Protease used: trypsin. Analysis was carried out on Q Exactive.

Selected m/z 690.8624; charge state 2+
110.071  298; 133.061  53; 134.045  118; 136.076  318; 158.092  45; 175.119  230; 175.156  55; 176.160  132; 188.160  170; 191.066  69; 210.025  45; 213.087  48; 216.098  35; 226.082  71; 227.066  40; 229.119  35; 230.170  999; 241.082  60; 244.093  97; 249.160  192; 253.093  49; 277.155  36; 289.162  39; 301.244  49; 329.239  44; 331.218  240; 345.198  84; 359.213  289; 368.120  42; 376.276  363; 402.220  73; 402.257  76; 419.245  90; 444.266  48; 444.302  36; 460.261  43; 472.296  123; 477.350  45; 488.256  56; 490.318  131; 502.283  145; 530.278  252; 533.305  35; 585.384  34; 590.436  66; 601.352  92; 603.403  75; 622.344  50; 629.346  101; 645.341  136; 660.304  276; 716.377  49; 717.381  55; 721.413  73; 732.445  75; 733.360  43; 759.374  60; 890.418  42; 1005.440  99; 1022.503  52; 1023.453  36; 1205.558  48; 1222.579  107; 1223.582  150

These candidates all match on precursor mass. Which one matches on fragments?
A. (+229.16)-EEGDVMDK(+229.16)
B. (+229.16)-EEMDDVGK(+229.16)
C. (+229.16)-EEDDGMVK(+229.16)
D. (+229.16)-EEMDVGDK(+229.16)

A fits best. Matched b and y ions by option: 10 for A, 5 for B, 5 for C and 6 for D.

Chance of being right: 90%
Fragment annotation: [(376.28, "y_1"), (622.34, "y_3"), (721.41, "y_4"), (1022.50, "y_7"), (359.21, "b_1"), (488.26, "b_2"), (660.30, "b_4"), (759.37, "b_5"), (890.42, "b_6"), (1005.44, "b_7"), (331.22, "a_1"), (460.26, "a_2"), (230.17, "intact tag")]